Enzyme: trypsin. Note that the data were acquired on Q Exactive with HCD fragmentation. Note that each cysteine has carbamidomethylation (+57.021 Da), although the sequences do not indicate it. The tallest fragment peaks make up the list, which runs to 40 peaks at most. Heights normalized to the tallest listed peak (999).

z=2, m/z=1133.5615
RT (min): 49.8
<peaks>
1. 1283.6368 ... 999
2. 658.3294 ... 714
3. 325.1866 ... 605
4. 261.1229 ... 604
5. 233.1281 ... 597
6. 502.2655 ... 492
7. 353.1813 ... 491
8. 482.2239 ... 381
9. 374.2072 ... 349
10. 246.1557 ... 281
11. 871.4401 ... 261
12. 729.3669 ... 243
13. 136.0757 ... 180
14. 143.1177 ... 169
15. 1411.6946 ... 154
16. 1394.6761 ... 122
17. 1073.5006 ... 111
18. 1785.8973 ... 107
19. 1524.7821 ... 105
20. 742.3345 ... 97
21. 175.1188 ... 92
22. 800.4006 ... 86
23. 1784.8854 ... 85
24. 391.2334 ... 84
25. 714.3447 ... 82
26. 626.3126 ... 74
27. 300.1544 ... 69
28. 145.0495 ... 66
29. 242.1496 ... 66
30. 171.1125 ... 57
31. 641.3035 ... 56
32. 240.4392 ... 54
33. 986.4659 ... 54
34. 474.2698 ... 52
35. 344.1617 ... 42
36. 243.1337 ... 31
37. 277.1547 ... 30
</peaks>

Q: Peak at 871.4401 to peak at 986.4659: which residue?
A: A gap of 115.0258 fits aspartate (D), residue mass 115.0269.

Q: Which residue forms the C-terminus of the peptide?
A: Arginine, R.

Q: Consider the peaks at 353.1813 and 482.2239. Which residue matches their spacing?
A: The residue mass of glutamate (E) is 129.0426, which matches the gap of 129.0426.

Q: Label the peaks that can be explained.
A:
y12+	1283.6368
y5+	658.3294
a4+	325.1866
internal-PY	261.1229
internal-PY-CO	233.1281
internal-PYLQ	502.2655
b4+	353.1813
b5+	482.2239
internal-PYL	374.2072
y2+	246.1557
y8+	871.4401
y6+	729.3669
Imm-Y	136.0757
internal-GI-CO	143.1177
y13+	1411.6946
y13-NH3+	1394.6761
y10+	1073.5006
y16+ isotope	1785.8973
y14+	1524.7821
b7+	742.3345
y1+	175.1188
y7+	800.4006
y16+	1784.8854
a7+	714.3447
internal-GIE	300.1544
internal-LQ	242.1496
internal-GI	171.1125
y5-NH3+	641.3035
y9+	986.4659
internal-IE	243.1337
internal-YL	277.1547

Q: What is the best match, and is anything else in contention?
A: [-17.0265]-QAGIEPYLQPLSDAAAPWEAR, probability 0.99

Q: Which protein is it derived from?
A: VWFD domain-containing protein (BOX15_Mlig008746g5, A0A267G4B8), residues 579 to 599; the same sequence is also encoded elsewhere (other genes: 2).

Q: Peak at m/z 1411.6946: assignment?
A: Identity of m/z 1411.6946: y13+ - the last 13 residues (QPLSDAAAPWEAR), charge 1+.

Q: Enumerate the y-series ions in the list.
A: y1, y2, y5, y6, y7, y8, y9, y10, y12, y13, y14 and y16.

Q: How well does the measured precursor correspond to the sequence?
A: The calculated m/z comes out at 1133.5606, for an error of +0.8 ppm.